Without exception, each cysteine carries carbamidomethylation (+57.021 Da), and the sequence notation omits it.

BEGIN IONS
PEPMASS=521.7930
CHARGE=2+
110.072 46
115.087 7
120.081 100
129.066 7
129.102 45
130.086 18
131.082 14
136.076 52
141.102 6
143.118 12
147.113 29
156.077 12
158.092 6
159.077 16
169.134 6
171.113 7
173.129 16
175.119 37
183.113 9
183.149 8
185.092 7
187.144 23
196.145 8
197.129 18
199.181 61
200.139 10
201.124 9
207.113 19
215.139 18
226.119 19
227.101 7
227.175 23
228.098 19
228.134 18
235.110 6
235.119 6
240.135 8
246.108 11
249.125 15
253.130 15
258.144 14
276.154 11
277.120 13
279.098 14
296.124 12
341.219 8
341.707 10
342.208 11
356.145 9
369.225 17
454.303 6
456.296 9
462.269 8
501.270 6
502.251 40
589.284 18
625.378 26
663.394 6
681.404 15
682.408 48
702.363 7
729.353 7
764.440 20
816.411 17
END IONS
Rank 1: ILNISPEEK
How sure: 85%
Close rivals: ILNLSPEEK (15%)
Modifications: none
Matched intensity: 27%
Bond coverage: 6 of 8
Neutral mass: 1041.571 Da
Residues the ladder does not order: P6-E7
Fragment matches for the leading candidate: {"y1-H2O": 129.102, "y1-NH3": 130.086, "y1": 147.113, "a2": 199.181, "b2": 227.175, "y2-H2O": 258.144, "y2": 276.154, "b3": 341.219, "int. PEE": 356.145, "b4": 454.303, "y4": 502.251, "y5": 589.284, "y6": 702.363, "y7": 816.411}

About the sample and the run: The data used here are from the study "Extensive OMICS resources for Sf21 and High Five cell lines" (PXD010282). The study's record names Spodoptera frugiperda and Trichoplusia ni. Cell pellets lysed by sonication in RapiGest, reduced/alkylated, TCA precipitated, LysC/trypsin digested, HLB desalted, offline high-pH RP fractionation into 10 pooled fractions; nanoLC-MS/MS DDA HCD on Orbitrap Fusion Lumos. Experimental condition: strain: Sf21; material: cells; extract: tryptic peptides, high pH reversed-phase prefractionated; method: MaxQuant Andromeda peak list, HCD FTMS. Protease for the digest: trypsin. Fragment m/z values are singly charged equivalents where a charge could be assigned, and as recorded otherwise.